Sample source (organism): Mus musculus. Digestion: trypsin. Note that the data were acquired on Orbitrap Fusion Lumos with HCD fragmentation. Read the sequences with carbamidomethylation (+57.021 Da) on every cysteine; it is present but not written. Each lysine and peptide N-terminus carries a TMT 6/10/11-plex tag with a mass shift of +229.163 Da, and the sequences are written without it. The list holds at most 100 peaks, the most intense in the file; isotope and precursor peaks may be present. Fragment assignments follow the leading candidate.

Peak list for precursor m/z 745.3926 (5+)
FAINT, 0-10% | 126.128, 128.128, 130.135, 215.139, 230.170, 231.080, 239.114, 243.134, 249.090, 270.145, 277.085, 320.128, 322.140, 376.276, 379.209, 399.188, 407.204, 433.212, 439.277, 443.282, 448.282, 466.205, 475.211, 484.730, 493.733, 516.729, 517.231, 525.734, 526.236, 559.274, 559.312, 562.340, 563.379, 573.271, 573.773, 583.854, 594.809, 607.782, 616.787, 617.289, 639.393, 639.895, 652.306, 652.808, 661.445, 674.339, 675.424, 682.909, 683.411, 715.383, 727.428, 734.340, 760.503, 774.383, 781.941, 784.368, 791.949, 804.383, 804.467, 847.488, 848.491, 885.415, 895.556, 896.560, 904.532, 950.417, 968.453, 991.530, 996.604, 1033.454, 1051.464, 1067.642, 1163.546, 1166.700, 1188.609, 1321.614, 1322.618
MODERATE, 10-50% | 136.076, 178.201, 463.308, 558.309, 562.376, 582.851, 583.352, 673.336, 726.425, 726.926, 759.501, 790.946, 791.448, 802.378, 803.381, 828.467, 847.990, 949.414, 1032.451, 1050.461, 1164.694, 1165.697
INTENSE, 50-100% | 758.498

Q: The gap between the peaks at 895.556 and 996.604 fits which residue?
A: Spacing 101.048 -> threonine (T), residue mass 101.048.

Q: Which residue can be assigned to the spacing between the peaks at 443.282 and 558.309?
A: Spacing 115.027 -> aspartate (D), residue mass 115.027.

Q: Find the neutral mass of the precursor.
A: With 1.00728 as the proton mass, (m/z − 1.00728) × 5 = 3721.927 Da.

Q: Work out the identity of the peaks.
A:
y1+	376.276
y2+	463.308
y3+	562.376
y4+	661.445
y5+	758.498
y6+	895.556
y6++	448.282
y7+	996.604
y8+	1067.642
y9+	1164.694
y9++	582.851
y10++	639.393
y11++	682.909
y12++	726.425
y13++	790.946
y14++	847.488
b3+	443.282
b4+	558.309
b5+	673.336
b6+	802.378
b7+	949.414
b8+	1050.461
b9+	1163.546
b11+	1321.614
y6-H2O++	439.277
y13-H2O++	781.941
b6-H2O+	784.368
b7-CH4SO+	885.415
b8-H2O+	1032.451
a6+	774.383
internal TL	215.139
internal M(+15.99)T-H2O	231.080
internal TH	239.114
internal LE	243.134
internal M(+15.99)T	249.090
internal PAT	270.145
internal EM(+15.99)	277.085
internal TM(+15.99)A	320.128
internal SAY	322.140
internal PATH	407.204
internal ITM(+15.99)A	433.212
immonium Y	136.076
intact tag	230.170
reporter ion	126.128
reporter ion	128.128
reporter ion	130.135
b4+ isotope	559.312
y3+ isotope	563.379
y9++ isotope	583.352
y9++ 2nd isotope	583.854
y10++ isotope	639.895
b5+ isotope	674.339
y11++ isotope	683.411
y12++ isotope	726.926
y12++ 2nd isotope	727.428
y5+ isotope	759.501
y5+ 2nd isotope	760.503
y13++ isotope	791.448
y13++ 2nd isotope	791.949
b6+ isotope	803.381
b6+ 2nd isotope	804.383
y14++ isotope	847.990
y14++ 2nd isotope	848.491
y6+ isotope	896.560
b7+ isotope	950.417
b8-H2O+ isotope	1033.454
b8+ isotope	1051.464
y9+ isotope	1165.697
y9+ 2nd isotope	1166.700
b11+ isotope	1322.618

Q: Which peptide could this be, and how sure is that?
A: GGVDDEM(+15.99)TLSAYITM(+15.99)ALLESSLPATHPVVSK (confidence 99%)

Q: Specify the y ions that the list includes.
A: y1, y2, y3, y4, y5, y6, y7, y8, y9, y10, y11, y12, y13 and y14.

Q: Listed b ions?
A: b3, b4, b5, b6, b7, b8, b9 and b11.